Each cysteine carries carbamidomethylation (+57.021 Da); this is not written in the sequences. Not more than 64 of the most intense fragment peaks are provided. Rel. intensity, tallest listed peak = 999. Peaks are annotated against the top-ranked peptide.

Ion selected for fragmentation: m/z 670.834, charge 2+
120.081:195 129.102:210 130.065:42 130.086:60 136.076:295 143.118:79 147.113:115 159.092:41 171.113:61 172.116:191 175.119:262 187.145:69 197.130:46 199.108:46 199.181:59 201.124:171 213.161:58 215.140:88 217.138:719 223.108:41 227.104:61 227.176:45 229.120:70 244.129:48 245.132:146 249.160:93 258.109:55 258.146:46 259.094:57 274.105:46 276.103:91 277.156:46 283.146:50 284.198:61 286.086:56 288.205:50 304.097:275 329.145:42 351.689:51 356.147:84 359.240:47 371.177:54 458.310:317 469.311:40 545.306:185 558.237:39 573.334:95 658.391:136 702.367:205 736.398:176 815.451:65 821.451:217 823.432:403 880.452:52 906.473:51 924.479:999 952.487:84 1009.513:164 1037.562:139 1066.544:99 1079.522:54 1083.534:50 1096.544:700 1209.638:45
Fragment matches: y1 175.119, y3 359.240, y5 545.306, y6 658.391, y7 821.451, y8 952.487, y9 1009.513, y10 1096.544, y11 1209.638, b2 245.132, y10-NH3 1079.522, b4-H2O 371.177, a2 217.138, int(ISG) 258.146, int(SGM) 276.103, Y immonium 136.076
ID: MISGMYLGELAR - fairly confident
Modifications: none
Formula: C58H97N15O17S2
Explained intensity: 37%
Backbone bonds with an ion: 9 of 11

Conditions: Proteolysis: trypsin. The mass spectrometer was Orbitrap Fusion Lumos.